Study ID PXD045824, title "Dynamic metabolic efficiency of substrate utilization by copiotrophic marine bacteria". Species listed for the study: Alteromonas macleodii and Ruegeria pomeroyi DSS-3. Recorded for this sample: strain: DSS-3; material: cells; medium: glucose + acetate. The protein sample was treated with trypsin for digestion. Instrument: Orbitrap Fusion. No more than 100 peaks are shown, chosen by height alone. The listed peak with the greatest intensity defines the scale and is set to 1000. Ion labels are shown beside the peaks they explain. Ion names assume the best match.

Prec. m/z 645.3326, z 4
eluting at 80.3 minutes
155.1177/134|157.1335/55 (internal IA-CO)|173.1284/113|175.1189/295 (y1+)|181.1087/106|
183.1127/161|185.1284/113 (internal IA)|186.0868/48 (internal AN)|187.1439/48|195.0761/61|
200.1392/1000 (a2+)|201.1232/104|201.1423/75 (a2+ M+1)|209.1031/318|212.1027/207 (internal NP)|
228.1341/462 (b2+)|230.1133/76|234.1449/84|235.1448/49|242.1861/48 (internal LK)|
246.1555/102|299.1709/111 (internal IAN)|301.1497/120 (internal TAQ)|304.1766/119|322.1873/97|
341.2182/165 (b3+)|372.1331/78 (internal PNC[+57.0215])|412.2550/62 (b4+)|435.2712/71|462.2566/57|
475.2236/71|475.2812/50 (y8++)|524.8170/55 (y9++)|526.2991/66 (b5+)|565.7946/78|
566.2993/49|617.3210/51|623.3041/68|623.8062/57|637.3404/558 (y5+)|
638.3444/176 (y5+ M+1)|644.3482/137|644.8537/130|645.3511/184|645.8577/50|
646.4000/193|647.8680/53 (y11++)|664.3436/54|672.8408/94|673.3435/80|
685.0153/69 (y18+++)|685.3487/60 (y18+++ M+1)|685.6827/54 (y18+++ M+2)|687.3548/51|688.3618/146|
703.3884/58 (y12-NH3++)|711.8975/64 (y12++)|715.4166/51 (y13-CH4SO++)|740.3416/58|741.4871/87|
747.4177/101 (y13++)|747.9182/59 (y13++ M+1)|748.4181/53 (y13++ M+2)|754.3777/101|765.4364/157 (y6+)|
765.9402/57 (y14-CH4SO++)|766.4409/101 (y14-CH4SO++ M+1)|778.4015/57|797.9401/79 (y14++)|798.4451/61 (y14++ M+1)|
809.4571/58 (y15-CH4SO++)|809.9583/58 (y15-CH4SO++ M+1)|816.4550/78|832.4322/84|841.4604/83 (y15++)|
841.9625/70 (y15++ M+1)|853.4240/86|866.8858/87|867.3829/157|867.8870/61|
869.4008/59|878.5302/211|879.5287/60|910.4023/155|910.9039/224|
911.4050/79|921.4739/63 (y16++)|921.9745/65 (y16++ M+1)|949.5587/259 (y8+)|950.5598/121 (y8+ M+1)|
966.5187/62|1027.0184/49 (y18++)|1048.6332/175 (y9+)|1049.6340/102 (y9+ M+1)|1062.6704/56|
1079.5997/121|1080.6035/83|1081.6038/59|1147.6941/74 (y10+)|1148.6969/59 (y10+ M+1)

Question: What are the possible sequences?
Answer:
#1 NIIANPNC[+57.0215]STAQM[+15.9949]VVALKPLHDR [90%]

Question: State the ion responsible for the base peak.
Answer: That peak, m/z 200.1392, is a2+: the first 2 residues (NI), charge 1+, minus CO.

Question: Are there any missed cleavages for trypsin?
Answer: No missed cleavages.

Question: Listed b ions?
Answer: b2, b3, b4 and b5.

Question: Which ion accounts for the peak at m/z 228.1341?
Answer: The signal at m/z 228.1341 corresponds to b2+, namely the first 2 residues (NI), charge 1+.